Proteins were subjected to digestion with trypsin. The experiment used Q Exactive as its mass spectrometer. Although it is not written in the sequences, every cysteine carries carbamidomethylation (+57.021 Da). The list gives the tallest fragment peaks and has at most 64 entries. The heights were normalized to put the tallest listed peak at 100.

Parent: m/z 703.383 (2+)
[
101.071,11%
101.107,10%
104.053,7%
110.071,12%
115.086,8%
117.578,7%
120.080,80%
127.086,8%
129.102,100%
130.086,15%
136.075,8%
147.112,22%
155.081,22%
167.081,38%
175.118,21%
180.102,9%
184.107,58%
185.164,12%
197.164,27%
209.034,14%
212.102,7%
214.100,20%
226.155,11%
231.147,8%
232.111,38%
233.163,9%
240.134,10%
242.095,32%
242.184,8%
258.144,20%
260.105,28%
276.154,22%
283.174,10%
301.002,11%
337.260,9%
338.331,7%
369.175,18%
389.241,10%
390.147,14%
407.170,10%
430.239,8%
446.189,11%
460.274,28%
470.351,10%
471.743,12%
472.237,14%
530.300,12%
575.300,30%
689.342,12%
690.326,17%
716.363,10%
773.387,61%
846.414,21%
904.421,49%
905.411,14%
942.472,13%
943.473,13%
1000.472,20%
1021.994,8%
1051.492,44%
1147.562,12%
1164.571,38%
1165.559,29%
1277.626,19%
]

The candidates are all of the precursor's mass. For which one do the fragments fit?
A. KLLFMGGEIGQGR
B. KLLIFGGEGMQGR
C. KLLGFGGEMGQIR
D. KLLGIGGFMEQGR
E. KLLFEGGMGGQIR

KLLFMGGEIGQGR, choice A. For the b and y ions, the match counts are 8 for A, 4 for B, 4 for C, 4 for D and 6 for E.

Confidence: 0.99
Marked peaks: 101.071 is immonium Q; 101.107 is a1+; 104.053 is immonium M; 120.080 is immonium F; 175.118 is y1+; 242.184 is b2+; 337.260 is b3-H2O+; 530.300 is y5+; 716.363 is y7+; 773.387 is y8+; 904.421 is y9+; 1051.492 is y10+; 1164.571 is y11+